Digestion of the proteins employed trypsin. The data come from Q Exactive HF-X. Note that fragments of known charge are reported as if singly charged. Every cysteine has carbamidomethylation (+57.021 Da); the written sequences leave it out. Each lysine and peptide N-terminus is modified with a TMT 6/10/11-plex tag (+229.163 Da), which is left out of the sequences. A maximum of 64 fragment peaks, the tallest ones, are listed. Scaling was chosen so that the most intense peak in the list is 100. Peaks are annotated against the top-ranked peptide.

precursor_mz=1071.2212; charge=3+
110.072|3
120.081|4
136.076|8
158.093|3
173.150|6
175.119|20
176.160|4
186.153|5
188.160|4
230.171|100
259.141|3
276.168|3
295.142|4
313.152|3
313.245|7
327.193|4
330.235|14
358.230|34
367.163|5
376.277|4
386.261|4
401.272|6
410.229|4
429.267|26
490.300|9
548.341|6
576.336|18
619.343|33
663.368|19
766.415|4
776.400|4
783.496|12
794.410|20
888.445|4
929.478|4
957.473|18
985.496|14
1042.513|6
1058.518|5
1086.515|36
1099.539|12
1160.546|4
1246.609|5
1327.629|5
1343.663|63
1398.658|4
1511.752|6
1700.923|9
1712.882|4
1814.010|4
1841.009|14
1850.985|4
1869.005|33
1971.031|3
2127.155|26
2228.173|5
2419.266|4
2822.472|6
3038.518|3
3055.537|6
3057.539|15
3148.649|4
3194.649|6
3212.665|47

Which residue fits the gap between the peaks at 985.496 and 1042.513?
The spacing of 57.017 matches glycine (G), whose residue mass is 57.021.

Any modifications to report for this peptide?
Nope.

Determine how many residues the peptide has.
The peptide has 26 residues.

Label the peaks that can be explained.
imm(F) 120.081
imm(Y) 136.076
y1-NH3 158.093
y1 175.119
cleaved tag 230.171
y2-NH3 259.141
y2 276.168
int PGSA 313.152
a1 330.235
b1 358.230
int PPGD 367.163
a2 401.272
b2 429.267
y4 490.300
a3 548.341
b3 576.336
y5 619.343
b4 663.368
a5 766.415
b5-H2O 776.400
int PGSALK 783.496
b5 794.410
y8 888.445
a6 929.478
b6 957.473
y9 985.496
y10 1042.513
a7 1058.518
b7 1086.515
y11 1099.539
y12 1246.609
b10 1327.629
y13 1343.663
b11 1398.658
b12 1511.752
y14 1700.923
y15 1814.010
a13 1841.009
b13-H2O 1850.985
b13 1869.005

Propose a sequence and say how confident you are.
QAFSMYEPGSALKPFGGPPGDELTTR
P(correct): 99%
Other contenders: none close

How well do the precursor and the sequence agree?
theoretical_mz=1071.2215; error=-0.2 ppm.

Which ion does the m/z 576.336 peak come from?
m/z 576.336 is assigned as b3, that is, the first 3 residues (QAF), charge 1+.

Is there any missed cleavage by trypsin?
Zero missed sites.

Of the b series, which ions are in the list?
b1, b2, b3, b4, b5, b6, b7, b10, b11, b12 and b13.